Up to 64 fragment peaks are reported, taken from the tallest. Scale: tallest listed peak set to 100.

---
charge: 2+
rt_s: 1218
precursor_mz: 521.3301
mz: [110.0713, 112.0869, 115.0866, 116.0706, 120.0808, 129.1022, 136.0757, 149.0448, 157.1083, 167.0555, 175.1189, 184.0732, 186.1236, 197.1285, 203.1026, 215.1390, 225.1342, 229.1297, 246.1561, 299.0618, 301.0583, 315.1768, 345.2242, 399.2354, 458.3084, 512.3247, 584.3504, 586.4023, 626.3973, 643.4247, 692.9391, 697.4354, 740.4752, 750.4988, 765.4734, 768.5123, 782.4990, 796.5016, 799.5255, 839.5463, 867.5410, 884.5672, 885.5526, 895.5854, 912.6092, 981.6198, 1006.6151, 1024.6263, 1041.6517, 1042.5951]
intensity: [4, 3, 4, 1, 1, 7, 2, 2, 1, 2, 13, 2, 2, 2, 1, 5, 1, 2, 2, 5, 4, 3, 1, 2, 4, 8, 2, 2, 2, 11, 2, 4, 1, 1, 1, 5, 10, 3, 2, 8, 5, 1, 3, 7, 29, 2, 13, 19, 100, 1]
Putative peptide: ELRGKLVAR
Confidence in the match: 99%
Calculated monoisotopic mass: 1040.6455 Da | Mass error: +0.2 ppm | Explained intensity: 72% | Bonds covered: 8 of 8 | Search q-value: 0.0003 | From protein: Fucose-1-phosphate guanylyltransferase (FPGT, O14772) | Residues: 38-46 | Protein's organism: Homo sapiens | Residues the ladder does not order: none
Assignments: 175.1189 (y1 +R); 246.1561 (y2 +A); 345.2242 (y3 +V); 458.3084 (y4 +L); 586.4023 (y5 +K); 643.4247 (y6 +G); 799.5255 (y7 +R); 912.6092 (y8 +L); 399.2354 (b3 +ELR); 584.3504 (b5 +GK); 697.4354 (b6 +L); 796.5016 (b7 +V); 867.5410 (b8 +A); 157.1083 (y1-H2O); 229.1297 (y2-NH3); 626.3973 (y6-NH3); 782.4990 (y7-NH3); 895.5854 (y8-NH3); 215.1390 (a2); 768.5123 (a7); 839.5463 (a8); 512.3247 (prec-H2O++); 1041.6517 (prec); 112.0869 (Imm-R-NH3)

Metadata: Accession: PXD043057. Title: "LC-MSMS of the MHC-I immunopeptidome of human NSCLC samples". Species: Homo sapiens. Sample details: material: lung tumor tissue; clinical group: non-small cell lung carcinoma; extract: MHC class I immunoprecipitation (W6/32), eluted peptides. The peptides were analyzed without enzymatic digestion. The measurements were made on orbitrap.